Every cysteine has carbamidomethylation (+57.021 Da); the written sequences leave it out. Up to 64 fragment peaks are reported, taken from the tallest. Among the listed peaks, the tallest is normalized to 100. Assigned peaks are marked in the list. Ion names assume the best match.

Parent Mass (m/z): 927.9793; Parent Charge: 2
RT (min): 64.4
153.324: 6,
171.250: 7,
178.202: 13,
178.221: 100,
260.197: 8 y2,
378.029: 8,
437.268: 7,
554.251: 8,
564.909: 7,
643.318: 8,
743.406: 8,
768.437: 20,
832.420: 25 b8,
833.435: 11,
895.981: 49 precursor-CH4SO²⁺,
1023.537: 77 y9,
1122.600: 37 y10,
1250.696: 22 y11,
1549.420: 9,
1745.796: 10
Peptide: GM(ox)SEALKVPSSTVEYLK (confidence 90%)
PTMs: oxidation on M2
Calculated monoisotopic mass: 1853.9445 Da
Precursor error: -0.2 ppm
Intensity explained: 50%
Bonds covered: 4 of 16
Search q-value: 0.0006
Observed mass: 1853.944 Da

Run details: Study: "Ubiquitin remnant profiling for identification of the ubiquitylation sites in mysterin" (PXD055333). Taxon: Homo sapiens. The sample: strain: HEK293T; material: cells; genotype: mysterin RING finger and RZ finger mutant (H4014N/H4509A) overexpression; extract: K-ε-GG ubiquitin remnant peptide enrichment. Protease for the digest: trypsin. Instrument: Orbitrap Fusion Lumos, HCD.